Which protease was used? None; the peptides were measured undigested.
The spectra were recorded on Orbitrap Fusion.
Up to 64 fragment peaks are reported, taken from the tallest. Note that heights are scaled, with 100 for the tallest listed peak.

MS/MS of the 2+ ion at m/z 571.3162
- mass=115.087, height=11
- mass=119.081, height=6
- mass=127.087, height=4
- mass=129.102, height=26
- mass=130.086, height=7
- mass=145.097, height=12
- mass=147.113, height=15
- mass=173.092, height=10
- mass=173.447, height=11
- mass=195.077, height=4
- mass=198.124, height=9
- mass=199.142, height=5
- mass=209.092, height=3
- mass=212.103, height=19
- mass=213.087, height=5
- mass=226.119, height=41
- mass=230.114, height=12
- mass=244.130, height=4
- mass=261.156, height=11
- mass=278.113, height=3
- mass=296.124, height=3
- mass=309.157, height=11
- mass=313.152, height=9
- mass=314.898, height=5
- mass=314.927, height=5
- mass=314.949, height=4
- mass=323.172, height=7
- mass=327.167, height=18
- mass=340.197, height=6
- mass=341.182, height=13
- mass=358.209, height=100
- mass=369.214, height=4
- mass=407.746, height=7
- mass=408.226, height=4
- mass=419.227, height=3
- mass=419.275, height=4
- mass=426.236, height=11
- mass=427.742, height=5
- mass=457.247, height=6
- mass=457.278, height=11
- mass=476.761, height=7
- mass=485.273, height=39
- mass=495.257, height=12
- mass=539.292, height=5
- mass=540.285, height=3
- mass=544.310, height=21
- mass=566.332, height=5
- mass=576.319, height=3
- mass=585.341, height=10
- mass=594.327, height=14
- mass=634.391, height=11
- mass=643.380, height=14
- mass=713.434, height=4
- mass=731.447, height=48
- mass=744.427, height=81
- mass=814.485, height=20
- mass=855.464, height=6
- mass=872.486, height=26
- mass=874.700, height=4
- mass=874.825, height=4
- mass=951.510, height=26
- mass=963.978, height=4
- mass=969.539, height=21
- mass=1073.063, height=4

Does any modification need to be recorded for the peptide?
None.

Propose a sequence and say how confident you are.
ATPQTVSVPNK
P(correct): 99%

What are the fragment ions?
y1-H2O	129.10
y1-NH3	130.09
a2	145.10
y1	147.11
b2	173.09
int. PQ-CO	198.12
int. PN	212.10
int. PQ	226.12
int. QT	230.11
y2-NH3	244.13
y2	261.16
int. TPQ-H2O	309.16
int. TPQ	327.17
y3-H2O	340.20
y3-NH3	341.18
y3	358.21
int. PQTV	426.24
y8-H2O²⁺	427.74
y4	457.28
y9-NH3²⁺	476.76
y9²⁺	485.27
y5	544.31
y6	643.38
y7	744.43
y8-NH3	855.46
y8	872.49
y9	969.54

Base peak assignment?
m/z 358.209, ion y3, the last 3 residues (PNK), charge 1+.

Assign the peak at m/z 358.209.
Assignment for m/z 358.209: y3, i.e. the last 3 residues (PNK), charge 1+.

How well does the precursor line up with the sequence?
The calculated m/z is 571.3142, so the error is +3.5 ppm.

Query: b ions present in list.
b2.